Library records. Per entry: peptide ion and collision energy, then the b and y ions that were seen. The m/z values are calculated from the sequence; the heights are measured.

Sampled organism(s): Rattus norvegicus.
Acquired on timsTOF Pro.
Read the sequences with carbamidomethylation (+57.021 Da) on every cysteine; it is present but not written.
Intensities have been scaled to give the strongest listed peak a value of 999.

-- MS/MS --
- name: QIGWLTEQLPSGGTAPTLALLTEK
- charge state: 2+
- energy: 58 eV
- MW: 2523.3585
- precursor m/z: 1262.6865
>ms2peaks
490.287: 999 [y4]
674.408: 518 [y6]
985.593: 891 [y9]
1056.630: 614 [y10]
1455.805: 361 [y15]
1468.743: 782 [b14]

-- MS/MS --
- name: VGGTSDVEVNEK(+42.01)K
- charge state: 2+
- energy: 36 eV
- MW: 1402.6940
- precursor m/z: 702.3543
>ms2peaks
214.119: 234 [b3]
315.166: 278 [b4]
317.218: 446 [y2]
402.198: 124 [b5]
446.261: 194 [y3]
517.225: 238 [b6]
560.304: 834 [y4]
616.294: 241 [b7]
659.372: 714 [y5]
745.336: 252 [b8]
788.415: 999 [y6]
844.405: 201 [b9]
887.483: 428 [y7]
958.448: 183 [b10]
1002.510: 212 [y8]
1087.490: 113 [b11]
1089.542: 227 [y9]
1190.590: 77 [y10]
1247.611: 355 [y11]
1257.596: 296 [b12]
1304.633: 172 [y12]

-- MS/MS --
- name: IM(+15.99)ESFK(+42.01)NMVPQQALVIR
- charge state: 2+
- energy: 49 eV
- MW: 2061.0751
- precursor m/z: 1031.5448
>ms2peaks
261.127: 326 [b2]
288.203: 306 [y2]
387.271: 438 [y3]
390.169: 46 [b3]
477.201: 403 [b4]
500.355: 245 [y4]
571.393: 479 [y5]
624.270: 367 [b5]
699.451: 219 [y6]
794.375: 250 [b6]
827.510: 357 [y7]
908.418: 597 [b7]
924.562: 999 [y8]
1023.631: 275 [y9]
1039.459: 168 [b8]
1138.527: 250 [b9]
1154.671: 331 [y10]
1268.714: 107 [y11]
1438.820: 117 [y12]
1562.734: 209 [b13]

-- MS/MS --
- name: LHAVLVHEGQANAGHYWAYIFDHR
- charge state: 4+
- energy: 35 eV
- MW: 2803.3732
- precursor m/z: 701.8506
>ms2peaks
251.150: 999 [b2]
312.178: 359 [y2]
322.187: 298 [b3]
385.737: 500 [b7++]
421.256: 230 [b4]
534.340: 309 [b5]
574.273: 427 [y4]
633.408: 253 [b6]
687.357: 399 [y5]
699.368: 909 [b14++]
704.333: 309 [y10++]
768.363: 303 [y12++]
770.467: 270 [b7]
850.421: 359 [y6]
860.903: 539 [y14++]
899.510: 258 [b8]
921.458: 370 [y7]
953.443: 56 [y16++]
956.531: 303 [b9]
977.987: 517 [b18++]
1017.964: 561 [y17++]
1107.537: 67 [y8]
1192.570: 337 [y20++]
1269.670: 415 [b12]

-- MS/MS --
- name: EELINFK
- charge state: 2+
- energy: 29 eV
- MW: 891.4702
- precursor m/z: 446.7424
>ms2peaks
294.181: 502 [y2]
408.224: 955 [y3]
521.308: 868 [y4]
634.392: 999 [y5]
763.435: 295 [y6]

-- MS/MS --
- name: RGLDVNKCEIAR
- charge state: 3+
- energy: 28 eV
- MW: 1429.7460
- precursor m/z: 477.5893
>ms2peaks
246.156: 467 [y2]
324.660: 729 [y5++]
359.240: 737 [y3]
388.708: 802 [y6++]
442.241: 786 [b4]
445.729: 524 [y7++]
472.243: 770 [b8++]
488.283: 917 [y4]
495.263: 410 [y8++]
541.309: 745 [b5]
593.306: 442 [b10++]
628.824: 663 [b11++]
637.830: 999 [y11++]
648.313: 467 [y5]
655.352: 901 [b6]
776.408: 639 [y6]
783.447: 401 [b7]
890.451: 647 [y7]

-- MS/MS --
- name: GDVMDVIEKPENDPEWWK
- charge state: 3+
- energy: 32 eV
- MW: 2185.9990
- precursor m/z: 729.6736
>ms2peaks
272.124: 236 [b3]
333.192: 480 [y2]
403.165: 496 [b4]
518.192: 181 [b5]
600.770: 999 [y9++]
617.260: 205 [b6]
664.314: 150 [b12++]
664.817: 614 [y10++]
729.338: 417 [y11++]
730.344: 787 [b7]
745.367: 614 [y5]
785.880: 747 [y12++]
835.415: 606 [y13++]
860.394: 197 [y6]
892.928: 716 [y14++]
958.448: 858 [y15++]
974.437: 480 [y7]
1007.983: 71 [y16++]
1200.532: 315 [y9]

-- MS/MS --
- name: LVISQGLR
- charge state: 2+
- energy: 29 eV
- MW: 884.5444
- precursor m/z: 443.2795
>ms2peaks
288.203: 419 [y2]
413.276: 999 [b4]
473.283: 704 [y4]
560.315: 714 [y5]
673.399: 676 [y6]
772.468: 923 [y7]

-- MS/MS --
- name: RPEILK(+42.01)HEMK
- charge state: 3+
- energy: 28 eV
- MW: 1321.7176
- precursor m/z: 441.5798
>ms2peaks
192.106: 233 [b3++]
254.161: 270 [b2]
278.153: 202 [y2]
357.684: 191 [y5++]
383.204: 859 [b3]
390.242: 110 [b6++]
407.196: 332 [y3]
414.226: 134 [y6++]
458.772: 398 [b7++]
470.768: 117 [y7++]
496.288: 442 [b4]
523.293: 999 [b8++]
544.255: 592 [y4]
583.816: 265 [y9++]
588.813: 191 [b9++]
609.372: 435 [b5]
714.360: 746 [y5]
779.477: 676 [b6]
827.444: 318 [y6]
916.536: 80 [b7]
940.528: 18 [y7]
1069.571: 81 [y8]
1166.624: 157 [y9]

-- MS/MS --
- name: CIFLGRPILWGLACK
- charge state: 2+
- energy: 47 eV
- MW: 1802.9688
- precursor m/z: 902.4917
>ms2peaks
274.122: 553 [b2]
307.143: 340 [y2]
378.181: 300 [y3]
421.190: 733 [b3]
491.265: 60 [y4]
534.274: 353 [b4]
548.286: 999 [y5]
734.365: 373 [y6]
747.397: 73 [b6]
847.449: 433 [y7]
957.534: 73 [b8]
1057.586: 306 [y9]
1070.618: 486 [b9]
1256.697: 426 [b10]
1270.709: 266 [y11]
1383.793: 240 [y12]
1426.803: 60 [b12]
1497.840: 226 [b13]